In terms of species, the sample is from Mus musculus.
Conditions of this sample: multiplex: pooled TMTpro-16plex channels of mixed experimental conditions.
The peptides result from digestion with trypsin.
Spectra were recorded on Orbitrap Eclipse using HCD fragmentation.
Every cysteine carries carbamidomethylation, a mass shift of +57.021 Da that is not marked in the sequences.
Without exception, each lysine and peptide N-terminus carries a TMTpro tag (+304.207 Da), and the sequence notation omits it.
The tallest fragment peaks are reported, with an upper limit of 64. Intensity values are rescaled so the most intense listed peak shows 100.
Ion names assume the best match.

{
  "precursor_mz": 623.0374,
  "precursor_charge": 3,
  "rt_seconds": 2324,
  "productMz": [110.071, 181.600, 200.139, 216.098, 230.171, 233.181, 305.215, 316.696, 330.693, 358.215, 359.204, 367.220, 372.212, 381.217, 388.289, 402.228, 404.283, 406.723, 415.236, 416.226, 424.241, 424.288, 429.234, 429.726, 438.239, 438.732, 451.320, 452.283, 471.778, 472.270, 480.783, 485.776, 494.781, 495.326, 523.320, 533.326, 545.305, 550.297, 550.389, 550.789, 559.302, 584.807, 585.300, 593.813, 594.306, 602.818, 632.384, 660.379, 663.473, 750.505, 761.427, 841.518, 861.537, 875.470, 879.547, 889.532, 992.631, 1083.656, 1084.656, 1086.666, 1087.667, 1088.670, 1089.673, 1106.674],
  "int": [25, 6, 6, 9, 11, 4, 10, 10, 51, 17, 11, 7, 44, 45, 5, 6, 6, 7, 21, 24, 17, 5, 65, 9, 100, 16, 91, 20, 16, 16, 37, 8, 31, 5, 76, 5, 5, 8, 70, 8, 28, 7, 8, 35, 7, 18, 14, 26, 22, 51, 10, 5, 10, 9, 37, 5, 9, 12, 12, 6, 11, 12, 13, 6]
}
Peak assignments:
110.07: imm. H
216.10: TN internal
305.22: whole tag
330.69: b3 2+
372.21: b4-H2O 2+
381.22: b4 2+
424.29: a1
429.23: b5-H2O 2+
429.73: b5-NH3 2+
438.24: b5 2+
451.32: y1
452.28: b1
485.78: b6-H2O 2+
494.78: b6 2+
495.33: a2
523.32: b2
550.30: b7-H2O 2+
550.39: y2
550.79: b7-NH3 2+
559.30: b7 2+
593.81: b8-H2O 2+
594.31: b8-NH3 2+
602.82: b8 2+
632.38: a3
660.38: b3
663.47: y3
750.51: y4
761.43: b4
861.54: y5-H2O
875.47: b5
879.55: y5
992.63: y6
1088.67: y7-H2O
1089.67: y7-H2O isotope
1106.67: y7
Leading candidate: FAHTNIESLVK
Est. probability: 0.99
PTMs: only the fixed ones | Formula: C73[13C]14H141N17[15N]4O23 | Calculated mass: 1866.0860 Da | Protein's organism: Mus musculus | Measured neutral mass: 1866.090 Da | Order not fixed by the main ion series: none